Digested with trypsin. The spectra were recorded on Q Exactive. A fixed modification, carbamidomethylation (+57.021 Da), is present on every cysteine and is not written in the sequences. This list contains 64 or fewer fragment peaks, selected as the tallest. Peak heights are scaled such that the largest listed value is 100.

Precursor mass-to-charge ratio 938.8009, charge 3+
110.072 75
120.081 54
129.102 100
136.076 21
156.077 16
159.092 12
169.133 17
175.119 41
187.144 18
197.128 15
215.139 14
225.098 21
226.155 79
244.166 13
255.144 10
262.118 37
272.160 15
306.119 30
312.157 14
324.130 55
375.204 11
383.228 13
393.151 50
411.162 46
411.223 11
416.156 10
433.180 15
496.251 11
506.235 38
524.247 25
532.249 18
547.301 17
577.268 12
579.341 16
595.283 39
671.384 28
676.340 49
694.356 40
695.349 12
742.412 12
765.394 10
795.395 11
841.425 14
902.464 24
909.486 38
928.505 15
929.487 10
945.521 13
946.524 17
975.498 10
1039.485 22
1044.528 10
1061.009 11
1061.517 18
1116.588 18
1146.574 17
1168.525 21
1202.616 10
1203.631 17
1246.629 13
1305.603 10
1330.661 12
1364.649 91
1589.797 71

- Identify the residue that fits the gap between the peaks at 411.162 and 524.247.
  A gap of 113.085 fits leucine or isoleucine (L/I), residue mass 113.084.

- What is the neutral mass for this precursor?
  Neutral mass: 2813.381 Da; formula: (m/z − 1.00728) × 3.

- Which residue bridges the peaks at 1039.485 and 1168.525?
  The interval measures 129.040 and matches glutamate (E), residue mass 129.043.

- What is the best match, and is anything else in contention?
  1. ADHSIAVFGNNVPKPVETFDEAGFPR (confident, 99%)

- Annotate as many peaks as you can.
  110.072 = imm(H); 120.081 = imm(F); 169.133 = internal VP-CO; 175.119 = y1; 197.128 = internal VP; 225.098 = internal HS; 226.155 = internal PK; 255.144 = y2-NH3; 272.160 = internal SIA; 306.119 = b3-H2O; 324.130 = b3; 375.204 = internal AVFG; 393.151 = b4-H2O; 411.162 = b4; 433.180 = internal FGNN; 496.251 = a5; 506.235 = b5-H2O; 524.247 = b5; 547.301 = y5; 577.268 = b6-H2O; 595.283 = b6; 676.340 = y6; 694.356 = b7; 765.394 = b15-H2O²⁺; 795.395 = y14²⁺; 841.425 = b8; 1039.485 = y9; 1061.517 = b20-NH3²⁺; 1168.525 = y10; 1202.616 = y22²⁺; 1364.649 = y12; 1589.797 = y14

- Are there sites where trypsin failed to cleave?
  It has none.

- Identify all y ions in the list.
  y1, y5, y6, y9, y10, y12, y14 and y22.

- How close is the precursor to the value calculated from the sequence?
  Using the theoretical m/z of 938.7997, one obtains an error of +1.3 ppm.

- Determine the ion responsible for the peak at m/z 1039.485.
  The identity of the m/z 1039.485 peak is y9: the last 9 residues (TFDEAGFPR), charge 1+.